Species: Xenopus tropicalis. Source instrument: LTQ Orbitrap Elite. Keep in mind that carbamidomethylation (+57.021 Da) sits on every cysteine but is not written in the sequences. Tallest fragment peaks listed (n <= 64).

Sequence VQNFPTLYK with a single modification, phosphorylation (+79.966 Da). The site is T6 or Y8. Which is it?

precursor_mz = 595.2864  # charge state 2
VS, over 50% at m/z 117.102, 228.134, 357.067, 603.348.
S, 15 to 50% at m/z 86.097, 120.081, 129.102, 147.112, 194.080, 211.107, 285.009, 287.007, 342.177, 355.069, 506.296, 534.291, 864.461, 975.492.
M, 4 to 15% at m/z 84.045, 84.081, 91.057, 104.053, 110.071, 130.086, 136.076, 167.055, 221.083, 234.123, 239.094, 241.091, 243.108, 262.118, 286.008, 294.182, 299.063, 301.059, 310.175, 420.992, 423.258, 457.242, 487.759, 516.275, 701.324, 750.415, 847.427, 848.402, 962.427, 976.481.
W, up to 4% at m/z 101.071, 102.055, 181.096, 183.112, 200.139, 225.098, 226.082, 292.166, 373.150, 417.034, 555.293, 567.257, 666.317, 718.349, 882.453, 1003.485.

The ion evidence from y_2 at 310.175 and y_3 at 423.258 matches a modified T6 and not a modification on Y8. The modified residue is T6: VQNFPT[Phospho]LYK.

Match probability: 0.99
Interpreted peaks: 147.112 (y_1); 310.175 (y_2); 423.258 (y_3); 701.324 (y_5); 848.402 (y_6); 962.427 (y_7); 228.134 (b_2); 342.177 (b_3); 129.102 (y_1-18); 130.086 (y_1-17); 292.166 (y_2-18); 506.296 (y_4-98); 603.348 (y_5-98); 750.415 (y_6-98); 864.461 (y_7-98); 211.107 (b_2-17); 200.139 (a_2); 234.123 (int(NF-28)); 243.108 (int(QN)); 262.118 (int(NF)); 84.045 (Imm-Q-17); 84.081 (Imm-K-17); 86.097 (Imm-L/I); 101.071 (Imm-Q); 120.081 (Imm-F); 136.076 (Imm-Y)